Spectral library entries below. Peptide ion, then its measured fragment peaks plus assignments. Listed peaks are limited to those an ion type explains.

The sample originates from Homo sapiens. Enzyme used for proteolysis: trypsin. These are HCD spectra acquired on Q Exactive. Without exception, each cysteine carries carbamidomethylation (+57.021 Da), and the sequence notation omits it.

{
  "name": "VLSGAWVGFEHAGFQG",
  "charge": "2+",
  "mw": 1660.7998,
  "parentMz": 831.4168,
  "peaks": [[1449.667, 31, "y14"], [1362.614, 16, "y13"], [1305.602, 6, "y12"], [1234.564, 29, "y11"], [1217.526, 5, "y11-NH3"], [1048.486, 54, "y10"], [1031.467, 6, "y10-NH3"], [949.417, 78, "y9"], [892.395, 14, "y8"], [874.387, 17, "y8-H2O"], [822.903, 4, "p-NH3(2+)"], [745.332, 14, "y7"], [727.307, 5, "y7-H2O"], [713.398, 5, "b7"], [616.283, 50, "y6"], [614.328, 16, "b6"], [599.255, 6, "y6-NH3"], [596.316, 5, "b6-H2O"], [586.333, 8, "a6"], [479.222, 5, "y5"], [471.199, 20, "int. GFEH"], [428.247, 14, "b5"], [410.238, 6, "b5-H2O"], [402.177, 21, "int. SGAW"], [400.255, 6, "a5"], [329.183, 17, "int. LSGA"], [300.192, 5, "b3"], [258.122, 5, "int. AW"], [216.098, 30, "int. SGA"], [213.159, 55, "b2"], [205.096, 3, "int. GF"], [204.097, 6, "y2"], [201.123, 20, "int. LS"], [187.071, 13, "y2-NH3"], [186.087, 18, "y2-H2O"], [185.165, 100, "a2"], [173.128, 6, "int. LS-CO"], [159.092, 61, "imm(W)"], [145.061, 8, "int. SG"]]
}
Confidence: 99%

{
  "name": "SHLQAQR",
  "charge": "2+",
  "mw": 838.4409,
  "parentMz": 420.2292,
  "peaks": [[615.357, 92, "y5"], [537.272, 3, "b5"], [502.272, 44, "y4"], [485.245, 4, "y4-NH3"], [484.261, 3, "y4-H2O"], [411.714, 2, "p-NH3(2+)"], [376.711, 34, "y6(2+)"], [374.211, 11, "y3"], [357.186, 4, "y3-NH3"], [338.182, 14, "b3"], [320.170, 2, "b3-H2O"], [242.149, 2, "int. LQ"], [225.098, 100, "b2"], [207.087, 4, "b2-H2O"], [197.103, 19, "a2"], [175.119, 12, "y1"]]
}
Confidence: 99%

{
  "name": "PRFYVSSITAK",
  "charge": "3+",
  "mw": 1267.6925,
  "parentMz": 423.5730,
  "peaks": [[837.421, 4, "b7"], [819.414, 3, "b7-H2O"], [732.384, 6, "b6-H2O"], [705.416, 6, "y7"], [663.361, 16, "b5"], [635.367, 15, "a5"], [606.345, 53, "y6"], [588.332, 5, "y6-H2O"], [564.293, 100, "b4"], [536.298, 39, "a4"], [519.314, 26, "y5"], [432.284, 12, "y4"], [401.230, 23, "b3"], [389.204, 7, "int. SSIT"], [384.203, 4, "b3-NH3"], [373.237, 6, "a3"], [319.198, 47, "y3"], [311.137, 5, "int. FY"], [302.171, 4, "y3-NH3"], [288.154, 4, "int. SSI"], [283.146, 4, "int. FY-CO"], [282.650, 7, "b4(2+)"], [270.145, 5, "int. SSI-H2O"], [254.161, 26, "b2"], [237.134, 3, "b2-NH3"], [218.150, 28, "y2"], [215.139, 11, "int. IT"], [201.123, 25, "y2-NH3"], [200.139, 5, "y2-H2O"], [197.129, 6, "int. IT-H2O"], [187.144, 26, "int. IT-CO"], [175.071, 5, "int. SS"], [173.092, 5, "int. TA"], [147.113, 42, "y1"], [147.076, 6, "int. SS-CO"], [145.097, 4, "int. TA-CO"], [136.076, 47, "imm(Y)"], [130.086, 23, "y1-NH3"], [129.102, 48, "y1-H2O"]]
}
Confidence: 99%

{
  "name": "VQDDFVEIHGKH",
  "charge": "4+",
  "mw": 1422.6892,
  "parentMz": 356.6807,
  "peaks": [[720.377, 8, "y6"], [591.334, 18, "y5"], [478.254, 29, "y4"], [458.186, 16, "b4"], [441.160, 6, "b4-NH3"], [436.267, 9, "int. IHGK"], [410.227, 26, "y7(2+)"], [380.194, 8, "int. EIH"], [362.179, 9, "int. EIH-H2O"], [360.693, 15, "y6(2+)"], [359.118, 15, "int. QDD"], [351.687, 37, "y6-H2O(2+)"], [343.163, 6, "b3"], [341.193, 23, "y3"], [323.183, 29, "y3-H2O"], [308.172, 3, "int. IHG"], [296.171, 15, "y5(2+)"], [284.171, 10, "y2"], [239.629, 29, "y4(2+)"], [228.134, 43, "b2"], [211.107, 15, "b2-NH3"], [156.077, 100, "y1"]]
}
Confidence: 99%

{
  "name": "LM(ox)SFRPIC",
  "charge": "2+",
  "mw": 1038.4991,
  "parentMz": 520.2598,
  "peaks": [[926.422, 17, "y7"], [862.427, 20, "y7-CH4SO"], [779.386, 100, "y6"], [761.371, 6, "y6-H2O"], [692.354, 15, "y5"], [651.330, 5, "b5"], [545.285, 8, "y4"], [488.257, 16, "p-CH4SO(2+)"], [389.188, 9, "y3"], [348.160, 4, "b3"], [326.170, 5, "b5(2+)"], [261.127, 13, "b2"], [197.129, 19, "b2-CH4SO"], [179.048, 30, "y1"], [133.043, 10, "imm(C(cam))"]]
}
Confidence: 99%